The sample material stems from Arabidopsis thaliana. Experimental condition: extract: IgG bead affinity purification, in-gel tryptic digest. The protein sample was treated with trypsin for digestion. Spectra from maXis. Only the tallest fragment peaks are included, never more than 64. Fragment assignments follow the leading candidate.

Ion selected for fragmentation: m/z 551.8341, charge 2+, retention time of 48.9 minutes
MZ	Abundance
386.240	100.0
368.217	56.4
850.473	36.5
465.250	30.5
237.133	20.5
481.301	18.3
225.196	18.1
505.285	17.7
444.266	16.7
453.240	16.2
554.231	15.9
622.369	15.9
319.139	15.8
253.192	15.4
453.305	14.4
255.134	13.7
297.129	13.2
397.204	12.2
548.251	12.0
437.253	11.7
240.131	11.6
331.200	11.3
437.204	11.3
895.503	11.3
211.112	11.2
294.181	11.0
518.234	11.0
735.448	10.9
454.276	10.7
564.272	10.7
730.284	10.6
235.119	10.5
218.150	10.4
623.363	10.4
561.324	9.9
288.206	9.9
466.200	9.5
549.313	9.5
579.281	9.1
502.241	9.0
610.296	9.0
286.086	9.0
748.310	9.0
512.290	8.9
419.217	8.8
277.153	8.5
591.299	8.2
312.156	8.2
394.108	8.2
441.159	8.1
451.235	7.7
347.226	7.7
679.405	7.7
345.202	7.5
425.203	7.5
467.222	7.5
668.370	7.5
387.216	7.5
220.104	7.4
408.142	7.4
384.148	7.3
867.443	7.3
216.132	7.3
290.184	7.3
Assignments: y2 +AK 218.150 | y4 +PA 386.240 | y6 +VH 622.369 | y7 +I 735.448 | y8 +D 850.473 | b2 +(+26)-LL 253.192 | b3 +D 368.217 | b4 +I 481.301 | a2 225.196 | a4 453.305
First choice: (+26)-LLDIVHPAAK
Posterior probability: 0.90
Calculated mass: 1101.6546 Da | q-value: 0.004 | Protein match: T-complex protein 1 subunit eta (CCT7, Q9SF16) | Position in protein: 71-80 | Protein's organism: Arabidopsis thaliana | Observed mass: 1101.654 Da | Order taken from the database: L1-L2, V5-H6, P7-A8, A9-K10